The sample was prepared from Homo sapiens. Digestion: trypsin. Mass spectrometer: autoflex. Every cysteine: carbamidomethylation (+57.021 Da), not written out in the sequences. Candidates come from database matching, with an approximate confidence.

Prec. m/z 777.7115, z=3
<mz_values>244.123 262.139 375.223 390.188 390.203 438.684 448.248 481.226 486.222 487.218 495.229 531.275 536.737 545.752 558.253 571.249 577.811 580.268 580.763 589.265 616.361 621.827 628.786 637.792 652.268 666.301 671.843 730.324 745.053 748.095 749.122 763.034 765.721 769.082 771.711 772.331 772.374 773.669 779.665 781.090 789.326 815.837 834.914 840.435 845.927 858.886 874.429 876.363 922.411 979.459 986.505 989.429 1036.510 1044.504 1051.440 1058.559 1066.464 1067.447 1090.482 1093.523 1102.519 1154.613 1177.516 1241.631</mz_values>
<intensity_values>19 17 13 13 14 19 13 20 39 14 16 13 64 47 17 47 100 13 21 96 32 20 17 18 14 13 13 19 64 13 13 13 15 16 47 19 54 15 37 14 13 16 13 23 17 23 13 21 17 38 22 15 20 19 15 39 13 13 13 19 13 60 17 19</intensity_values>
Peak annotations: [(262.14, "y2 +DK"), (375.22, "y3 +I"), (616.36, "y5 +QL"), (1154.61, "y11"), (577.81, "y11(2+)"), (1241.63, "y12 +S"), (671.84, "y13(2+) +T"), (840.44, "y16(2+) +HSI"), (1044.50, "y20(2+)"), (652.27, "b6"), (789.33, "b7 +H"), (876.36, "b8 +S"), (438.68, "b8(2+)"), (989.43, "b9 +I"), (495.23, "b9(2+)"), (1090.48, "b10 +T"), (545.75, "b10(2+)"), (1177.52, "b11 +S"), (589.27, "b11(2+)"), (637.79, "b12(2+) +P"), (666.30, "b13(2+) +G"), (922.41, "b18(2+)"), (1093.52, "y21-17(2+)"), (486.22, "b9-18(2+)"), (536.74, "b10-18(2+)"), (580.27, "b11-18(2+)"), (580.76, "b11-17(2+)"), (628.79, "b12-18(2+)"), (986.51, "b20-98(2+)"), (745.05, "prec-98(3+)"), (771.71, "prec-18(3+)")]
Best match: KDS[Phospho]LGAHSITSPGGNNVQLIDK, 99%
Molecular formula: C95H160N29O37P
Error: -6.0 ppm
Bonds covered: 13 of 21
From protein: SEC14-like protein 1 (SEC14L1, Q92503)
Residues: 576-597
Species: Homo sapiens
Observed mass: 2330.113 Da
Stretches of unproven order: K1-D2, S3-A6, G14-V17, D21-K22